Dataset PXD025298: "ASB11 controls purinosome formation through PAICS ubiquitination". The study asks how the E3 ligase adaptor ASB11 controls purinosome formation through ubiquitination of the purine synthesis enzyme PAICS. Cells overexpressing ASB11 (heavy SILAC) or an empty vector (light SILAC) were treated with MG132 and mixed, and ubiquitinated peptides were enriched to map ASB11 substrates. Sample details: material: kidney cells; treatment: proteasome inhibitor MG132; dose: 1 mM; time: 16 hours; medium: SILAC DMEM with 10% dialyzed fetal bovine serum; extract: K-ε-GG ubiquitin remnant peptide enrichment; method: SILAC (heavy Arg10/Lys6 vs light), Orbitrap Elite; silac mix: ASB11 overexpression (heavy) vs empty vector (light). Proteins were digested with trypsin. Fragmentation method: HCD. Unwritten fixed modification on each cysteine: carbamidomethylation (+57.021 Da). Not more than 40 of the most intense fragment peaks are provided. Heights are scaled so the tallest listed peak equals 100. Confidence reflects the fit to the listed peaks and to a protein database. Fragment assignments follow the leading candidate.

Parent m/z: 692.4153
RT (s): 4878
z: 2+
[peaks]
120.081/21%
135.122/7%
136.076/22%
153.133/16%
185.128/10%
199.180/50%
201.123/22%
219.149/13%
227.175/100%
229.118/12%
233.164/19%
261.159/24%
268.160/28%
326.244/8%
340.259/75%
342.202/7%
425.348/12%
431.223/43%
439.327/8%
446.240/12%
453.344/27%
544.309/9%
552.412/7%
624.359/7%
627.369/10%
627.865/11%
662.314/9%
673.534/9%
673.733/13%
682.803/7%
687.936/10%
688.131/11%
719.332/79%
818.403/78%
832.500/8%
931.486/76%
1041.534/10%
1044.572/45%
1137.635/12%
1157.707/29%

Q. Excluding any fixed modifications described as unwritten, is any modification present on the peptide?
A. Yes, this peptide carries a heavy SILAC label on R12.

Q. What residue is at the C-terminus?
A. Arginine, R.

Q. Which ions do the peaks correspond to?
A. 185.128 = y1 | 446.240 = y3 | 662.314 = y5 | 719.332 = y6 | 818.403 = y7 | 931.486 = y8 | 1044.572 = y9 | 227.175 = b2 | 340.259 = b3 | 453.344 = b4 | 199.180 = a2 | 425.348 = a4 | 326.244 = int LLV | 439.327 = int LLLV | 120.081 = imm. F

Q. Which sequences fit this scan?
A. {"LLLLLVGTDFNR[Label:13C(6)15N(4)]": 0.99}

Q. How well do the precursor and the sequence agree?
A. The calculated m/z comes out at 692.4153, for an error of 0.0 ppm.

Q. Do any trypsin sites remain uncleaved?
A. Count: 0.

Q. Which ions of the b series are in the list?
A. b2, b3 and b4.

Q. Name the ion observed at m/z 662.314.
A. At m/z 662.314: y5, corresponding to the last 5 residues (TDFNR), charge 1+.